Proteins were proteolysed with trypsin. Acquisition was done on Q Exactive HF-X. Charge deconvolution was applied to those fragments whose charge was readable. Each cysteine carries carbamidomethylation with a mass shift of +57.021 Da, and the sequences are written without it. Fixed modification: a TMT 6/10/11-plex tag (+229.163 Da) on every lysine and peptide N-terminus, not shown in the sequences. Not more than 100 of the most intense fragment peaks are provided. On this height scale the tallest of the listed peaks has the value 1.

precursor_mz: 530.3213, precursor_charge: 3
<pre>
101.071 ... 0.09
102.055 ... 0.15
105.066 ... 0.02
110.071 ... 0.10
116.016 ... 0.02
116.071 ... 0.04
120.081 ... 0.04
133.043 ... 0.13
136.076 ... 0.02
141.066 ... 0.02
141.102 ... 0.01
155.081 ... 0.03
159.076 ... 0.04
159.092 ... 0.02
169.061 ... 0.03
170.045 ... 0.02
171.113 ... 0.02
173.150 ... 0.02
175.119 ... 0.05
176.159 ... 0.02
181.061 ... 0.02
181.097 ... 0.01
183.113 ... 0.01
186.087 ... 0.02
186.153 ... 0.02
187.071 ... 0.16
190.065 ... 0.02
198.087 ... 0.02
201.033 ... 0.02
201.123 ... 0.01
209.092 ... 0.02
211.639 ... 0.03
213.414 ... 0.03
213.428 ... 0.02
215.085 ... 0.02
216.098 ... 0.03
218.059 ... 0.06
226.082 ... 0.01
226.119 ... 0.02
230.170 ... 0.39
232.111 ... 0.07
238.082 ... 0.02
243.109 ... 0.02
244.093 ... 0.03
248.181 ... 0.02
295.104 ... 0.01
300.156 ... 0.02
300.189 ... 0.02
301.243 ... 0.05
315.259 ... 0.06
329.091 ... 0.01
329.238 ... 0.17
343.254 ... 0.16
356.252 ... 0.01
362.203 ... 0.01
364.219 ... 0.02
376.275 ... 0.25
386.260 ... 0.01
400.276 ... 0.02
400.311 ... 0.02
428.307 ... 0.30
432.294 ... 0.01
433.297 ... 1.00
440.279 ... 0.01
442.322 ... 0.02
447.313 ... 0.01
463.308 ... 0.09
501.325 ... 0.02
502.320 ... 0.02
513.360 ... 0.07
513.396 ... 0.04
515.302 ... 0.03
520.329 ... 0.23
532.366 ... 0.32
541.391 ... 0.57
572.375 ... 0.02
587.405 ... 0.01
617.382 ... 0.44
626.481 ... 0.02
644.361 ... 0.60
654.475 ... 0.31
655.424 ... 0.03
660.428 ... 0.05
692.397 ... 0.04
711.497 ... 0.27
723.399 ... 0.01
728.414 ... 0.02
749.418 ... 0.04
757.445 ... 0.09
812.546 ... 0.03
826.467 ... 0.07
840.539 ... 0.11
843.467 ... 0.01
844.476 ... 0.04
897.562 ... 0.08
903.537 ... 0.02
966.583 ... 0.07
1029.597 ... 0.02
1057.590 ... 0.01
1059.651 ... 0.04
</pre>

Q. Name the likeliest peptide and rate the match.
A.
  VVLLGEGCVGK 0.99

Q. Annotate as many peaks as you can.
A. 376.275 y1; 433.297 y2; 532.366 y3; 692.397 y4; 749.418 y5; 329.238 b1; 428.307 b2; 541.391 b3; 654.475 b4; 711.497 b5; 840.539 b6; 897.562 b7; 1057.590 b8; 301.243 a1; 400.311 a2; 513.396 a3; 626.481 a4; 812.546 a6; 1029.597 a8; 159.076 internal-GE-CO; 169.061 internal-GE-H2O; 171.113 internal-LG; 187.071 internal-GE; 190.065 internal-GC-CO; 218.059 internal-GC; 226.082 internal-GEG-H2O; 244.093 internal-GEG; 300.156 internal-LGE; 102.055 imm(E); 133.043 imm(C(cam)); 230.170 whole tag

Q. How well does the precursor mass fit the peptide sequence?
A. Calc. m/z 530.3214, error -0.2 ppm.